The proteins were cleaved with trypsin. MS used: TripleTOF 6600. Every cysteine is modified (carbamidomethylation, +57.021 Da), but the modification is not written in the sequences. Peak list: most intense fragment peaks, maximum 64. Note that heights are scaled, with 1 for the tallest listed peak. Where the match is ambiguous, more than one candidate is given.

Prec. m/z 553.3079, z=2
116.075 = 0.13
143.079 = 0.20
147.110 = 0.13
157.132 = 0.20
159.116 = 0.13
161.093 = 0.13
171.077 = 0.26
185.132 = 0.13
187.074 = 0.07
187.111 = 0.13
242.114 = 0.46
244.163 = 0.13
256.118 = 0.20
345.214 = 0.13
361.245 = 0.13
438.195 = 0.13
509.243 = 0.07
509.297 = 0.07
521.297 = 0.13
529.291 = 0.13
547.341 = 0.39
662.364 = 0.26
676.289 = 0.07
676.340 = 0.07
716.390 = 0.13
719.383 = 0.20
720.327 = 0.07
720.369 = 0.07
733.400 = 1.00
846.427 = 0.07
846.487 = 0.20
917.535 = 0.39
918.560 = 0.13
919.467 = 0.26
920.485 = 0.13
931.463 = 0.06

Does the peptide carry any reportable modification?
No, there is none to report.

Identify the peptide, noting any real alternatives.
STAIADSVTIK
Estimated probability: 99%

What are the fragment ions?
{"147.110": "y1 +K", "361.245": "y3 +TI", "547.341": "y5 +SV", "662.364": "y6 +D", "733.400": "y7 +A", "846.487": "y8 +I", "917.535": "y9 +A", "846.427": "b9", "716.390": "y7-NH3", "171.077": "b2-H2O", "242.114": "b3-H2O", "161.093": "a2"}

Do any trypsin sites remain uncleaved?
Zero.

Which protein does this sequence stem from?
Protein SIEVE ELEMENT OCCLUSION B-like (LOC101506963, A0A1S2Y1T6), residues 63 to 73.